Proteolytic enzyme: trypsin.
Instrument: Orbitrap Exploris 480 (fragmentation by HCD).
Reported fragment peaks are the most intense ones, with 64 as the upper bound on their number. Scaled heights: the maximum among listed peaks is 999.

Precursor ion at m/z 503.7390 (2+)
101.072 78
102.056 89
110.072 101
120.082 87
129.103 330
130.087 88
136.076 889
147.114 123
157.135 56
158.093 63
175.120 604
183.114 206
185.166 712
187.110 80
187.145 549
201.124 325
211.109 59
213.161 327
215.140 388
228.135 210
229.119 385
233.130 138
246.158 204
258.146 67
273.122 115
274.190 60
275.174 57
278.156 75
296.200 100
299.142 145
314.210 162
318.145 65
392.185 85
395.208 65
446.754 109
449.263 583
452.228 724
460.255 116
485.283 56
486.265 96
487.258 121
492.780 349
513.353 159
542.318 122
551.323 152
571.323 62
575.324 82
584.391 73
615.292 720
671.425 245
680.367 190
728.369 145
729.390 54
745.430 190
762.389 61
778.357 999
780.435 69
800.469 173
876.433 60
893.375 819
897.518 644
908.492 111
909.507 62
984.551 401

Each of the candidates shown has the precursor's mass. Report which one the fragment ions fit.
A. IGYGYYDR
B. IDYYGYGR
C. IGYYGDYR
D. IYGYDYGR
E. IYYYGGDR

B (IDYYGYGR). Matched b and y ions per candidate: 2 for A, 7 for B, 2 for C, 3 for D and 2 for E.

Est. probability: 99%
Peaks accounted for: 136.076 imm. Y, 158.093 y1-NH3, 175.120 y1, 201.124 a2, 211.109 b2-H2O, 229.119 b2, 392.185 b3, 395.208 y3, 452.228 y4, 615.292 y5, 778.357 y6
Probable co-eluting peptide: IVTIVSPESAPIKR, 3+, precursor 503.97. Ions: 213.161 b2, 314.210 b3, 513.353 y4, 584.391 y5, 671.425 y6, 800.469 y7, 897.518 y8, 984.551 y9